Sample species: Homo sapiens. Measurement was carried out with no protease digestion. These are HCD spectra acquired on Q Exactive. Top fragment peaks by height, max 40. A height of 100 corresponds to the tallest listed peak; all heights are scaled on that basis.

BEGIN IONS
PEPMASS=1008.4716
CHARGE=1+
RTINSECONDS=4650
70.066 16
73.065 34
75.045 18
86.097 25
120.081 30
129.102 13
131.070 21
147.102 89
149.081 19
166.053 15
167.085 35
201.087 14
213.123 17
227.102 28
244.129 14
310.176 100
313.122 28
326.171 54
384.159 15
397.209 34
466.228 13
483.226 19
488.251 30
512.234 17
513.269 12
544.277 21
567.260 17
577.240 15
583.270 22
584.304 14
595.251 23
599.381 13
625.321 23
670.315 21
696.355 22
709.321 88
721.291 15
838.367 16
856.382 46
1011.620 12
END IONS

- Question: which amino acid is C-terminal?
  Methionine [M].

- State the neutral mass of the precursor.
  Multiplying (m/z − 1.00728) by 1 gives a neutral mass of 1007.464 Da.

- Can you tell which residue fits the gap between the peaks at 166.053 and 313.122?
  Observed difference: 147.069. Matching residue: phenylalanine (F). Residue mass: 147.068.

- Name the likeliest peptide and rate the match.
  {"GEIPEVAFM[Oxidation]": "secure, 99%"}

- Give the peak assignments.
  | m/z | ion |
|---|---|
| 70.066 | imm P |
| 86.097 | imm L/I |
| 120.081 | imm F |
| 166.053 | y(1) |
| 313.122 | y(2) |
| 326.171 | int. PEV |
| 384.159 | y(3) |
| 397.209 | b(4) |
| 483.226 | y(4) |
| 544.277 | int. PEVAF |
| 625.321 | b(6) |
| 696.355 | b(7) |
| 709.321 | y(6) |